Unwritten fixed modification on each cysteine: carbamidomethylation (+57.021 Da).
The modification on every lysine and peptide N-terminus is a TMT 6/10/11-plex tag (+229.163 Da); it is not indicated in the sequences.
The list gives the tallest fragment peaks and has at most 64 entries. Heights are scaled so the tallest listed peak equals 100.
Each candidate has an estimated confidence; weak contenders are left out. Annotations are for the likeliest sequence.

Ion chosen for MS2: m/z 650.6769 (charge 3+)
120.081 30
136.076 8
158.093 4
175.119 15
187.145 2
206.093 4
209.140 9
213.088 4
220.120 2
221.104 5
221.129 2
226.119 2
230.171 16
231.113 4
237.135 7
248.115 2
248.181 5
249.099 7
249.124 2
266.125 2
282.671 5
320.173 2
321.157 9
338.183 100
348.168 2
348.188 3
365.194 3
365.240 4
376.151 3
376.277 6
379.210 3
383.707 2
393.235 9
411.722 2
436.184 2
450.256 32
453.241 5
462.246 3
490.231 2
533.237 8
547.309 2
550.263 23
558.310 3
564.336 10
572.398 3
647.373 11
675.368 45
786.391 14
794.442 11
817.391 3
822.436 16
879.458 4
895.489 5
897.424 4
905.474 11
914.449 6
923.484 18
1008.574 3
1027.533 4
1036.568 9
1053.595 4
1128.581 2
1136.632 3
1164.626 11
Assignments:
- 120.08: imm(F)
- 136.08: imm(Y)
- 158.09: y1-NH3
- 175.12: y1
- 209.14: internal HV-CO
- 213.09: internal PD
- 221.13: internal FT-CO
- 226.12: internal PQ
- 230.17: intact tag
- 231.11: internal FT-H2O
- 237.14: internal HV
- 249.12: internal FT
- 266.13: internal QH
- 320.17: y2-H2O
- 321.16: y2-NH3
- 338.18: y2
- 365.19: internal QHV
- 365.24: a1
- 376.15: internal PDY
- 379.21: internal LQH
- 393.24: b1
- 436.18: y3-NH3
- 450.26: b2
- 462.25: internal QHVP
- 533.24: y4-NH3
- 547.31: b3
- 550.26: y4
- 647.37: a4
- 675.37: b4
- 786.39: y6
- 794.44: a5
- 822.44: b5
- 895.49: a6
- 897.42: y7-NH3
- 905.47: b6-H2O
- 914.45: y7
- 923.48: b6
- 1008.57: a7
- 1027.53: y8
- 1036.57: b7
- 1128.58: y9
- 1136.63: a8
- 1164.63: b8
Sequence: YGPQFTLQHVPDYR, probability 0.99
Theoretical neutral mass: 1948.9998 Da
Precursor error: +4.6 ppm
Bonds covered: 11 of 13
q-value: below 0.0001
Measured neutral mass: 1949.009 Da

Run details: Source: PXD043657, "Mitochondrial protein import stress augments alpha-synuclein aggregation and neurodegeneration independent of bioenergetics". Species sampled: Mus musculus. Sample details: material: spinal cord, Triton X-100 insoluble fraction; extract: 0.5% Triton X-100 insoluble fraction. Peptides were generated by digestion with trypsin. The instrument was Orbitrap Fusion Lumos.